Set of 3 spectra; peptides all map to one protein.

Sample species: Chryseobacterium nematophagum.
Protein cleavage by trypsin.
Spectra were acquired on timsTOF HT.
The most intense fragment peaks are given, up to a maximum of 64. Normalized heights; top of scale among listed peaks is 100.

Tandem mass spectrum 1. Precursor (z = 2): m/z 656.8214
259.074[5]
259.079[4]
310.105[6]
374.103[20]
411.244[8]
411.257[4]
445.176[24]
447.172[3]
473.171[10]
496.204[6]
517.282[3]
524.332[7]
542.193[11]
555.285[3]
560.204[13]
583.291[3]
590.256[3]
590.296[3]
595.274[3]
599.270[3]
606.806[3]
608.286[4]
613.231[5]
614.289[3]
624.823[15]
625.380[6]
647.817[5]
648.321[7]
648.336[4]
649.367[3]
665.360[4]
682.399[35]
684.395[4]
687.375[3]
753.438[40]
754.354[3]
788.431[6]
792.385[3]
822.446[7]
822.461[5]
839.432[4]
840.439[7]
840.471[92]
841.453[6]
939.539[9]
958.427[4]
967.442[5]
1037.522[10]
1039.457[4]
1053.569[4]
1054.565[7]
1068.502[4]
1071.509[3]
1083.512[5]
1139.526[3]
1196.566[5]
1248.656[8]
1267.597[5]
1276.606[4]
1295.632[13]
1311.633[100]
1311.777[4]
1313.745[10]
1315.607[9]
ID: (pyro)-QM(ox)DVSAGTIHVR, 99%
Annotation: y8 at 840.471, y7 at 753.438, y6 at 682.399, a4 at 445.176, b3 at 374.103, prec-CH4SO++ at 624.823, b5 at 560.204, b5-H2O at 542.193, b4 at 473.171, y9 at 939.539, y3 at 411.244, prec-H2O++ isotope at 648.321, y10 at 1054.565, y4 at 524.332, b5-CH4SO at 496.204, y5 at 625.380, b3-CH4SO at 310.105, prec-H2O++ at 647.817, y8-H2O at 822.461, b6-H2O at 613.231, b2 at 259.074, b10 at 1039.457

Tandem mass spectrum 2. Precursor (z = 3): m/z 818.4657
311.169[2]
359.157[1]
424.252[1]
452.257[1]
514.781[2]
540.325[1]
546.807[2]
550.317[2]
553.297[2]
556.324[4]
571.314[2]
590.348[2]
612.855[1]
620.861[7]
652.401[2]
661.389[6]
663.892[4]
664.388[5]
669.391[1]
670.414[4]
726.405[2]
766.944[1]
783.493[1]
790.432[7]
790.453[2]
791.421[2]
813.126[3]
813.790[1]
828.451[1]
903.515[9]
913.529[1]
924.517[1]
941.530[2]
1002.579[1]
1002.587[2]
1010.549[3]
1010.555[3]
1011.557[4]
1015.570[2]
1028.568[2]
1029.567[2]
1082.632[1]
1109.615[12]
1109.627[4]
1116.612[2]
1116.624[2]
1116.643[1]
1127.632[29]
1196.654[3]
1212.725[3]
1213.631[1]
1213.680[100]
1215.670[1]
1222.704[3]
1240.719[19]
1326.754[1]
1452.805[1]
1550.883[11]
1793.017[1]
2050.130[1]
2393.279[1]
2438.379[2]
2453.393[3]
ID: TQEVLKELSVIPNVIEASVISGK, 99%
Annotation: y12 at 1213.680, b10 at 1127.632, b11 at 1240.719, b10-H2O at 1109.615, b14 at 1550.883, y9 at 903.515, y8 at 790.432, b11++ at 620.861, y7 at 661.389, y13++ isotope at 664.388, y13++ at 663.892, a11 at 1212.725, y12-NH3 at 1196.654, prec at 2453.393, b9-H2O at 1010.549, b11-H2O at 1222.704, y11 at 1116.624, b9++ at 514.781, int. PNV at 311.169, y6 at 590.348, b5 at 571.314, b8 at 941.530, b5-H2O at 553.297, b13++ at 726.405, b9 isotope at 1029.567, b9 at 1028.568, y10 at 1002.579, b14-H2O++ at 766.944, b7 at 828.451, b12++ at 669.391, b8-NH3 at 924.517, b16 at 1793.017, y13 at 1326.754, b3 at 359.157, y9++ at 452.257, b19 at 2050.130

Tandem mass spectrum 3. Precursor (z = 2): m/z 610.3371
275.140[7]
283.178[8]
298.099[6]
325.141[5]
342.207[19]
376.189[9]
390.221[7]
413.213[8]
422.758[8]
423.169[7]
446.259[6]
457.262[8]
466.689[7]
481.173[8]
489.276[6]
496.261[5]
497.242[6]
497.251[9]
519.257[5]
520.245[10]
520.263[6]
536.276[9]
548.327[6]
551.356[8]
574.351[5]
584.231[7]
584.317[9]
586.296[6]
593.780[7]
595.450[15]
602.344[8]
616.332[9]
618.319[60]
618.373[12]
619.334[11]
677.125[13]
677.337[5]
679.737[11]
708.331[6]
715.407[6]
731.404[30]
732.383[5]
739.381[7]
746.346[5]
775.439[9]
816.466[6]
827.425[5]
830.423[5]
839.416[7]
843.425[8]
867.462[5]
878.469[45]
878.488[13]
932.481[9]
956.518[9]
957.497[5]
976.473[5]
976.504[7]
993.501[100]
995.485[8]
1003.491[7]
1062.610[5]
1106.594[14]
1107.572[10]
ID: ILDFLVENTR, 99%
Annotation: y8 at 993.501, y5 at 618.319, y7 at 878.469, y6 at 731.404, b3 at 342.207, y9 at 1106.594, y8++ at 497.251, int. LDF at 376.189, b5 at 602.344, b4 at 489.276, y8-NH3 at 976.473, y4 at 519.257

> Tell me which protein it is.
AsnC family transcriptional regulator (D1631_15395, A0A3M7TJD9).

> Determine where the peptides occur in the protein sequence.
ILDFLVENTR (12-21), QMDVSAGTIHVR (30-41), TQEVLKELSVIPNVIEASVISGK (81-103).

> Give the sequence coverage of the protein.
The covered part amounts to 45 of 156 residues (29%).